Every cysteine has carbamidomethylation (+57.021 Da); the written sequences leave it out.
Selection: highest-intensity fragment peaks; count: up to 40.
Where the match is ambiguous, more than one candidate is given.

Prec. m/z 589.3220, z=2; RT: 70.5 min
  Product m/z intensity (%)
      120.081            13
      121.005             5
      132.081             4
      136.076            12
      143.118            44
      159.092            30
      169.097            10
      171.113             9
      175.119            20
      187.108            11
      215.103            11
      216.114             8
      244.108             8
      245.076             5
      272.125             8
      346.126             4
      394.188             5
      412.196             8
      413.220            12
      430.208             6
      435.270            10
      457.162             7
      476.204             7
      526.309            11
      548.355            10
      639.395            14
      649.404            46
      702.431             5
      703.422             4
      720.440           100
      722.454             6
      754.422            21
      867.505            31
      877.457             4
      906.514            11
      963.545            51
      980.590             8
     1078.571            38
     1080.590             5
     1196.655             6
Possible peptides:
  VN(deam)GWATLFLR (confidence 99%)
Chemical formula: C56H84N14O14
Error: +0.3 ppm
Backbone bonds with an ion: 8 of 9
Protein match: Integrin alpha-3 (ITGA3, P26006)
Precursor neutral mass: 1176.629 Da
Order not fixed by the main ion series: F8-L9
Fragment ions: 120.08 imm(F); 159.09 imm(W); 175.12 y1; 187.11 a2; 215.10 b2; 216.11 int(GW-28); 244.11 int(GW); 272.13 b3; 435.27 y3; 548.36 y4; 649.40 y5; 702.43 y6-18; 703.42 y6-17; 720.44 y6; 906.51 y7; 963.55 y8; 1078.57 y9

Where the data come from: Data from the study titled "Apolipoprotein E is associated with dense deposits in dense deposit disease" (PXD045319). The sample derives from Homo sapiens. The sample: material: laser-microdissected glomeruli (FFPE kidney biopsy). The protein sample was treated with trypsin for digestion.